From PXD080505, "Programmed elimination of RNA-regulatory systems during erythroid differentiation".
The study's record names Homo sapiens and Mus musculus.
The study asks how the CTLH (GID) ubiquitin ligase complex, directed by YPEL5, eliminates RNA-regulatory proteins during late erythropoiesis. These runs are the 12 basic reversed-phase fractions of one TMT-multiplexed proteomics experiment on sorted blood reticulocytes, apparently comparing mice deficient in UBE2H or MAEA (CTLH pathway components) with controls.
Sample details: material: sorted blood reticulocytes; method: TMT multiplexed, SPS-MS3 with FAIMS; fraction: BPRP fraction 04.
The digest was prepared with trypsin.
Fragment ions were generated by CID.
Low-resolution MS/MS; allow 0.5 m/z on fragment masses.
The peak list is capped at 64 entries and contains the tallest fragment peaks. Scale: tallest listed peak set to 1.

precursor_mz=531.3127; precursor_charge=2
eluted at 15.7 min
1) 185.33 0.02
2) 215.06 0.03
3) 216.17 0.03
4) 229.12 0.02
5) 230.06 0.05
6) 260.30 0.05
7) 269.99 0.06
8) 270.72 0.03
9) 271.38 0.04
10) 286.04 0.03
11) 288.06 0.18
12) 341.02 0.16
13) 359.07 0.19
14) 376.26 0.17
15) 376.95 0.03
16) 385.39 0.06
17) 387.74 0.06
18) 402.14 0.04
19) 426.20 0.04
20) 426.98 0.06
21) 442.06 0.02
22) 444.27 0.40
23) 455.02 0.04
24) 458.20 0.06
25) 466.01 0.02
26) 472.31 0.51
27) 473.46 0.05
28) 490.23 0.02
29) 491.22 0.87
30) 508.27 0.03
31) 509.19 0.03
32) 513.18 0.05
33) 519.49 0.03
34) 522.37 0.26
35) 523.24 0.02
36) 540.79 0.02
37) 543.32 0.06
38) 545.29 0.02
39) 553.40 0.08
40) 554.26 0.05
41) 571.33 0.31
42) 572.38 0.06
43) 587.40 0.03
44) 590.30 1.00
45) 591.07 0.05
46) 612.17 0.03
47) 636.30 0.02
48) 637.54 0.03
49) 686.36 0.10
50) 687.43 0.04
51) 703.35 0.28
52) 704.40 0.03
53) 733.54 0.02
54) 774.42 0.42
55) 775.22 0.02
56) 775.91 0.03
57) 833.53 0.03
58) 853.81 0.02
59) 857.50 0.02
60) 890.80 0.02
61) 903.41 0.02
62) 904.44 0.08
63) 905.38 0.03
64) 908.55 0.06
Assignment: WTAIVDK(+229.16) [99%]
Mods: a TMT 6/10/11-plex tag on K7
Formula: C47[13C]4H81N10[15N]O13
Precursor error: -1.1 ppm
Share of listed intensity explained: 69%
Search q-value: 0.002
Observed mass: 1060.611 Da
Order taken from the database: W1-T2
Fragment assignments:
* 376.26 = y1
* 491.22 = y2
* 590.30 = y3
* 703.35 = y4
* 774.42 = y5
* 288.06 = b2
* 359.07 = b3
* 472.31 = b4
* 571.33 = b5
* 857.50 = y6-H2O
* 269.99 = b2-H2O
* 341.02 = b3-H2O
* 686.36 = b6 or y4-NH3
* 522.37 = precursor-H2O(2+)
* 473.46 = b4+i
* 704.40 = y4+i
* 775.22 = y5+i